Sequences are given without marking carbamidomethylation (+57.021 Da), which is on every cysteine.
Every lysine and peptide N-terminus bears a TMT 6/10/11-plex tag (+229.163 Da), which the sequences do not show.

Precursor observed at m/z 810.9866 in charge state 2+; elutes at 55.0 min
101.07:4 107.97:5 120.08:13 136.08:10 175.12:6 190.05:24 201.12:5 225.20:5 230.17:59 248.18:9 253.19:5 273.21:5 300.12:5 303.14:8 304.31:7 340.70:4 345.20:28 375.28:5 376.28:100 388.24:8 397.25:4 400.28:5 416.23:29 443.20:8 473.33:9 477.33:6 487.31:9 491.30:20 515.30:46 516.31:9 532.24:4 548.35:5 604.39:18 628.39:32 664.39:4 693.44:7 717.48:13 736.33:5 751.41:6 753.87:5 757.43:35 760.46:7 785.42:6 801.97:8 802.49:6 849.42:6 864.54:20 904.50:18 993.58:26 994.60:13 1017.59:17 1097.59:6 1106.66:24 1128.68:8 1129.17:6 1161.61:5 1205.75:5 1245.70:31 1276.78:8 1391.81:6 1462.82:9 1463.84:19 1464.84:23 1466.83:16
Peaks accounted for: y1 (376.28), y2 (491.30), y3 (604.39), y4 (717.48), y5 (864.54), y6 (993.58), y7 (1106.66), y8 (1205.75), y9 (1276.78), b1 (345.20), b2 (416.23), b3 (515.30), b4 (628.39), b5 (757.43), b6 (904.50), b7 (1017.59), b9 (1245.70), a2 (388.24), a3 (487.31), precursor-H2O^2 (801.97), imm. F (120.08), cleaved tag (230.17)
Call: DAVIEFLLDK
How sure: 99%
Calculated monoisotopic mass: 1619.9540 Da
Mass error: +2.9 ppm
Intensity explained: 64%
Bonds covered: 9 of 9
Observed mass: 1619.959 Da

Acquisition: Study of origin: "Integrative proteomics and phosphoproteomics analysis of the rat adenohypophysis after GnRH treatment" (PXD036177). The origin of the sample is Rattus norvegicus. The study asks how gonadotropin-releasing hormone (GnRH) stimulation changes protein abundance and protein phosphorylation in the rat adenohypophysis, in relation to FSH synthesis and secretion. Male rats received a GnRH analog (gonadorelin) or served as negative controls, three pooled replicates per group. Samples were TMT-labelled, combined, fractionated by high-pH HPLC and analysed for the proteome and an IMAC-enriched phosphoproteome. Recorded for this sample: material: adenohypophysis; multiplexed conditions: negative control and GnRH (gonadorelin) treated. The proteins were cleaved with trypsin. Measured on Q Exactive HF (HCD).